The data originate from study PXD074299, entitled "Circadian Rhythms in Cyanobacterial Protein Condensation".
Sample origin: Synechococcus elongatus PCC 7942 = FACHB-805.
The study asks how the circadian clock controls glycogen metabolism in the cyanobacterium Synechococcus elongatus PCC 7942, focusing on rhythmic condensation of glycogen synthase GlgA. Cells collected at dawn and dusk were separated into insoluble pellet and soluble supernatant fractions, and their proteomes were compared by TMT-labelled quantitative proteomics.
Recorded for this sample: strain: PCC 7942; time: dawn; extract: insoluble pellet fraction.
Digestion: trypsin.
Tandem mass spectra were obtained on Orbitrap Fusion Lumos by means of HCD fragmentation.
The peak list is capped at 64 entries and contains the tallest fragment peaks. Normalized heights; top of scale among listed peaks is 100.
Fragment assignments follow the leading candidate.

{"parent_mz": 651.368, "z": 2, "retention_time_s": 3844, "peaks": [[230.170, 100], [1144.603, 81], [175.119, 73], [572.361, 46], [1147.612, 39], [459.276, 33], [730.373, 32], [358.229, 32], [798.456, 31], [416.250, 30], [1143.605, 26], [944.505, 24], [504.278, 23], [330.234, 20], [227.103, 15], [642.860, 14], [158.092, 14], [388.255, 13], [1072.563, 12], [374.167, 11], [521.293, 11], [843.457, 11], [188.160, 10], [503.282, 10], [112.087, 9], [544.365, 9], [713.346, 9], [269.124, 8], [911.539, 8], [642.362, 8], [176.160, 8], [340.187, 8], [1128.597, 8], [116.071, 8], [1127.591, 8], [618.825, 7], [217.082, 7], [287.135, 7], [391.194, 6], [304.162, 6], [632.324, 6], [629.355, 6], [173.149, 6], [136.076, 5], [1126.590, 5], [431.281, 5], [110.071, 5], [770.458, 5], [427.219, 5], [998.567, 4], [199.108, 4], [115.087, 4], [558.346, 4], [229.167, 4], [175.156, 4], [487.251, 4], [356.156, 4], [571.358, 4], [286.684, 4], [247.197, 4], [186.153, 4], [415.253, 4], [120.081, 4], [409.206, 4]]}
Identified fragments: {"230.170": "tag ion", "175.119": "y1", "572.361": "b3", "459.276": "b2", "730.373": "y6", "358.229": "b1", "798.456": "b5", "944.505": "y8", "504.278": "y4", "330.234": "a1", "227.103": "internal-PE", "642.860": "parent-NH3++", "158.092": "y1-NH3", "374.167": "y3-NH3", "843.457": "y7", "112.087": "imm. R-NH3", "544.365": "a3", "713.346": "y6-NH3", "911.539": "b6", "642.362": "parent-H2O++", "340.187": "internal-LPE", "217.082": "internal-SE", "287.135": "y2-NH3", "391.194": "y3", "304.162": "y2", "431.281": "a2", "770.458": "a5", "427.219": "internal-PELS", "998.567": "b7", "199.108": "internal-PE-CO", "487.251": "y4-NH3"}
Best hit: (tmt)-QTLPELSER, 99%
Formula: C53[13C]4H97N14[15N]O19
Cleavages seen: 7 of 8
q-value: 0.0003
Precursor neutral mass: 1300.721 Da
Order taken from the database: P4-E5